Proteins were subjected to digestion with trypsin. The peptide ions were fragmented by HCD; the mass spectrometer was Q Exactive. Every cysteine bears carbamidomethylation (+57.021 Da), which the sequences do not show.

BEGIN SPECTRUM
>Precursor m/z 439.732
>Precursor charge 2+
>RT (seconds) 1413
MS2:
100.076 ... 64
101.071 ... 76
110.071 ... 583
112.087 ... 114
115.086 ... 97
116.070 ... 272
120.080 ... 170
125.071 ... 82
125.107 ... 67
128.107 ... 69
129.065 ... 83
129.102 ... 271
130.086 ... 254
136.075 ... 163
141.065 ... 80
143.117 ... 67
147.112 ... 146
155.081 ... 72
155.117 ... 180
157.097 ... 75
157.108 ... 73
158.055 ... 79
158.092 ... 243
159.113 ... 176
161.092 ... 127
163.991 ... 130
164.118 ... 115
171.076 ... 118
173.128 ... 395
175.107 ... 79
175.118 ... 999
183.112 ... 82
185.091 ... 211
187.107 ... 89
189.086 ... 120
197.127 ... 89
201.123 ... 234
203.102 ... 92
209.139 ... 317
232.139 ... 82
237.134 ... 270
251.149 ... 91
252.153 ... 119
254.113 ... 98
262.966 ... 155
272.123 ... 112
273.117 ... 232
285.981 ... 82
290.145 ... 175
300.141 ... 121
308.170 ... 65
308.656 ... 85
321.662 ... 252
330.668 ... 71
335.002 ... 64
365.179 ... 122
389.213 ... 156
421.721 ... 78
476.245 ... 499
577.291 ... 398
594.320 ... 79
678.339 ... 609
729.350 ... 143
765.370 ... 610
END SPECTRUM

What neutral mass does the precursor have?
877.449 Da. Working: subtract the proton mass 1.00728 from the m/z, then multiply by 2.

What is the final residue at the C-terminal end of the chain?
R = arginine.

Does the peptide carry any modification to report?
No, there is none to report.

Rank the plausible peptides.
#1 LSTTSVDR (prob. 99%)

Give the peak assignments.
112.087 imm. R-NH3, 157.108 y1-H2O, 158.092 y1-NH3, 159.113 internal SV-CO, 161.092 internal ST-CO, 171.076 internal ST-H2O, 173.128 a2, 175.107 internal TT-CO, 175.118 y1, 183.112 b2-H2O, 185.091 internal TT-H2O, 187.107 internal SV, 189.086 internal ST, 201.123 b2, 203.102 internal TT, 273.117 y2-NH3, 290.145 y2, 330.668 y6-H2O²⁺, 389.213 y3, 476.245 y4, 577.291 y5, 678.339 y6, 765.370 y7

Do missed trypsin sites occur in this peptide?
It has none.

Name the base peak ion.
m/z 175.118: y1, the last residue (R), charge 1+.

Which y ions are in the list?
y1, y2, y3, y4, y5, y6 and y7.